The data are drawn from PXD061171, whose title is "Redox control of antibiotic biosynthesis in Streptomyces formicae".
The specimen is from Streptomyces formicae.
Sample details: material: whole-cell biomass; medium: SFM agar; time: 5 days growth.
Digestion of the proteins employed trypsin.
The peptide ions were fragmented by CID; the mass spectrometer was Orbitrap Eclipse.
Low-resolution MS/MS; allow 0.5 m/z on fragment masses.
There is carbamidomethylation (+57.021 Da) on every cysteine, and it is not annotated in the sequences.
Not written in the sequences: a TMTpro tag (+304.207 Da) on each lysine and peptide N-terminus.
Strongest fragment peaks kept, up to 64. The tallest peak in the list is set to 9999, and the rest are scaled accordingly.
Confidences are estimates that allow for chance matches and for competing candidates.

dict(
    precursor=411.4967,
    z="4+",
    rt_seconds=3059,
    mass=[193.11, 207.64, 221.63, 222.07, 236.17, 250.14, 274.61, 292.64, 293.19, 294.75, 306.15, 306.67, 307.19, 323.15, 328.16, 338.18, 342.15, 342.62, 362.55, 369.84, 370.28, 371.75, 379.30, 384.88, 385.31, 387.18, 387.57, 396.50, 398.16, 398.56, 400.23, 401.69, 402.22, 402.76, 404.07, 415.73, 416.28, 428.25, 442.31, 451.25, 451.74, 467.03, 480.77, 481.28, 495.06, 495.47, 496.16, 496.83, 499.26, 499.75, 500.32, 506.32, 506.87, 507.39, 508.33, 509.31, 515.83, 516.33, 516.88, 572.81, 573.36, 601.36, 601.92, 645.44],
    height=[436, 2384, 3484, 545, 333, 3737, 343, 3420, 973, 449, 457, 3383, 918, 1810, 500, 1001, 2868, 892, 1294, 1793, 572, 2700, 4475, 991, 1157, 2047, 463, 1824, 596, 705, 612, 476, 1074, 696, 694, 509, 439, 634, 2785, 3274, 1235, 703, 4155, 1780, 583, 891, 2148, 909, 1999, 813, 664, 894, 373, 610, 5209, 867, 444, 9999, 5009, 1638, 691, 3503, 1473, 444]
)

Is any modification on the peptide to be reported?
No, none to report.

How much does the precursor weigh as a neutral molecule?
With 1.00728 as the proton mass, (m/z − 1.00728) × 4 = 1641.958 Da.

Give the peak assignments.
516.33 -> y7++ | 508.33 -> y2 | 379.30 -> b8+++ | 480.77 -> y6++ | 250.14 -> b2++ | 601.36 -> y9++ | 221.63 -> b1++ | 306.67 -> b3++ | 451.25 -> y1 or b6++ | 342.15 -> b4++ | 442.31 -> b1 | 371.75 -> y4++ | 499.26 -> b2 | 572.81 -> y8++ | 509.31 -> y2 isotope | 499.75 -> b7++ | 415.73 -> b5++ | 645.44 -> y3

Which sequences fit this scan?
HGLAFAPHGK
Confidence: 0.99
Not ruled out: nothing close

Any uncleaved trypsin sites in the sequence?
None present.

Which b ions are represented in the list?
b1, b2, b3, b4, b5, b7 and b8.

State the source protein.
Low-specificity D-threonine aldolase (KY5_5127c, A0A291QFC8), residues 83 to 92; number of other genes with the same peptide: 1.

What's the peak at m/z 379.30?
Peak at m/z 379.30, assigned b8+++: the first 8 residues (HGLAFAPH), charge 3+.